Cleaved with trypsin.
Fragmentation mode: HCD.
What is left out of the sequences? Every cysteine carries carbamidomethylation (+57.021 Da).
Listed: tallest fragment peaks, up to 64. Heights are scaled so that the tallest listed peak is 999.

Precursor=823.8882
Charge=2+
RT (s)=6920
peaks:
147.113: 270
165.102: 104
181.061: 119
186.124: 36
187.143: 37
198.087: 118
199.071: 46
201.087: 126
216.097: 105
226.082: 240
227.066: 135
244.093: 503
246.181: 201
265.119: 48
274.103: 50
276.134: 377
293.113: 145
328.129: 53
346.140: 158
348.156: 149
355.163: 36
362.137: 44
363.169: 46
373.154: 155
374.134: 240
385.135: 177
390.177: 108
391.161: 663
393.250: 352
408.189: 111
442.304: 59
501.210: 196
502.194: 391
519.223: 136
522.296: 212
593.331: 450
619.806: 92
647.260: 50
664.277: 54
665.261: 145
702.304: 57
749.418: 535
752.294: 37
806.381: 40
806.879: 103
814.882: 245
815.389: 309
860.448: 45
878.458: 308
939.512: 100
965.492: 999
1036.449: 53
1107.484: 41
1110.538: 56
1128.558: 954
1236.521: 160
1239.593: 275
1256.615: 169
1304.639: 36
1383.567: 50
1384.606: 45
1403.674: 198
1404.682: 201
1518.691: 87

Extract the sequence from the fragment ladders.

Precursor m/z = 823.8882, charge = 2+, neutral mass = 1645.762 Da.

With water plus a proton (19.018) as the starting point, the y ladder from the C-terminus reads:
y1 147.113: +128.095 = K
y2 246.181: +99.068 = V
y3 393.250: +147.069 = F
y4 522.296: +129.046 = E
y5 593.331: +71.035 = A
y? 749.418: +156.087 = a gap that fits R, or G + V (order open)
y? 878.458: +129.040 = E
y? 965.492: +87.034 = S
y? 1128.558: +163.066 = Y
y? 1256.615: +128.057 = Q
y? 1403.674: +147.059 = F
Gap between the last y ion and the whole peptide (MH+): 243.10 = a gap that fits D + Q, or E + N, or G + W (order open)

b series read N-terminus first; origin at a proton (1.007):
b2 244.093: +243.086 = a gap that fits D + Q, or E + N, or G + W (order open)
b3 391.161: +147.068 = F
b4 519.223: +128.062 = Q

Partial sequence: <243.086>FQYSE<156.087>AEFVK.

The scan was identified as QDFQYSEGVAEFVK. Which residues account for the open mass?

- QD: calculated 243.086, observed 243.086
- GV: calculated 156.090, observed 156.087
The whole peptide comes to 1645.762 Da, against 1645.762 measured.

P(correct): 99%
Labelled peaks:
147.113,y1
201.087,AE internal
216.097,a2
226.082,b2-H2O
227.066,b2-NH3
244.093,b2
246.181,y2
274.103,SEG internal
276.134,FQ internal
348.156,AEF internal
363.169,a3
373.154,b3-H2O
374.134,b3-NH3
391.161,b3
393.250,y3
501.210,b4-H2O
502.194,b4-NH3
519.223,b4
522.296,y4
593.331,y5
619.806,y11-H2O^2+
664.277,b5-H2O
665.261,b5-NH3
749.418,y7
752.294,b6-NH3
814.882,precursor-H2O^2+
815.389,precursor-H2O^2+ iso1
860.448,y8-H2O
878.458,y8
965.492,y9
1107.484,b10-H2O
1110.538,y10-H2O
1128.558,y10
1236.521,b11-H2O
1239.593,y11-NH3
1256.615,y11
1403.674,y12
1404.682,y12 iso1